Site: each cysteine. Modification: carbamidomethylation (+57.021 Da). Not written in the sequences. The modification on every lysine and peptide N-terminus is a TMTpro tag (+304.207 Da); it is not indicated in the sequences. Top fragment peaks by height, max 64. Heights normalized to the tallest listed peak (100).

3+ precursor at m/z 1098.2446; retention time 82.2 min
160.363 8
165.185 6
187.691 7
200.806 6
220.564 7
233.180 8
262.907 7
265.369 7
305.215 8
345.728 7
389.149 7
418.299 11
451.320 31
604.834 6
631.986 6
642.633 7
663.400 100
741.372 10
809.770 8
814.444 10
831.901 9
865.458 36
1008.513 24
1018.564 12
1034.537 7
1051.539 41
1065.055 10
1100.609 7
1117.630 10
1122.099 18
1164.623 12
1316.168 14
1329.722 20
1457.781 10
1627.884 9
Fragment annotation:
451.320,y1 +K
663.400,y3 +PD
865.458,y5 +SD
1051.539,y6 +W
1164.623,y7 +L
418.299,b1 +I
1018.564,b6
1117.630,b7 +V
1329.722,b9 +PD
1457.781,b10 +Q
1627.884,b12 +GL
814.444,b12^2
1008.513,b15^2 +LCD
1065.055,b16^2 +L
1100.609,b7-17
389.149,internal LCD
305.215,cleaved tag
Best candidate: IMRPTDVPDQGLLCDLLWSDPDK
Confidence: very strong
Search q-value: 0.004 | Order not fixed by the main ion series: M2-D6, P8-D9, G11-L12, L13-D15, S19-D20, P21-D22

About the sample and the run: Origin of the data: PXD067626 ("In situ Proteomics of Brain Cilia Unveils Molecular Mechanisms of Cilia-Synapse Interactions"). Species: Mus musculus. The sample: extract: streptavidin-enriched biotinylated proteins; fraction: fraction 8. Enzyme: trypsin. The technique used to fragment the peptides was HCD.